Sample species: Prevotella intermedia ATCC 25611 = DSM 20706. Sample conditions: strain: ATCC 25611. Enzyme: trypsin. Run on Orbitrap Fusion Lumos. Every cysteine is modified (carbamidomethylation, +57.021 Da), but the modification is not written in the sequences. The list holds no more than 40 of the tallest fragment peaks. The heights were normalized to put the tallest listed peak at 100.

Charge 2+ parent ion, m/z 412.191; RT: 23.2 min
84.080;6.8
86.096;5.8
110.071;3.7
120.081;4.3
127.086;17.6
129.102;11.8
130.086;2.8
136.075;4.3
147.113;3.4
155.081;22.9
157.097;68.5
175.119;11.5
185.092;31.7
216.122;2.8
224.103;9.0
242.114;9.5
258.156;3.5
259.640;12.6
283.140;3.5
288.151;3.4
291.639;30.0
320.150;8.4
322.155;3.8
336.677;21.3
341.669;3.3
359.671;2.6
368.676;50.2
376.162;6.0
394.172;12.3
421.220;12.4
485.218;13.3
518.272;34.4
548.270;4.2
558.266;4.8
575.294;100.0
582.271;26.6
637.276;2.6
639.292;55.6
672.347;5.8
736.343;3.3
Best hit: SPGPYM[Oxidation]R (0.99)
Modified residues: oxidation on M6; Formula: C35H54N10O11S; Calculated monoisotopic mass: 822.3694 Da; Bonds covered: 6 of 6; From protein: Biosynthetic peptidoglycan transglycosylase (mtgA, A0AAD1BK88); Protein's organism: Prevotella intermedia; Order taken from the database: none
Assigned peaks: 175.12 y1; 322.16 y2; 485.22 y3; 582.27 y4; 291.64 y4++; 639.29 y5; 320.15 y5++; 736.34 y6; 368.68 y6++; 185.09 b2; 242.11 b3; 258.16 y2-CH4SO; 421.22 y3-CH4SO; 518.27 y4-CH4SO; 259.64 y4-CH4SO++; 575.29 y5-CH4SO; 288.15 y5-CH4SO++; 672.35 y6-CH4SO; 336.68 y6-CH4SO++; 224.10 b3-H2O; 157.10 a2; 127.09 int PG-CO; 155.08 int PG; 136.08 imm(Y)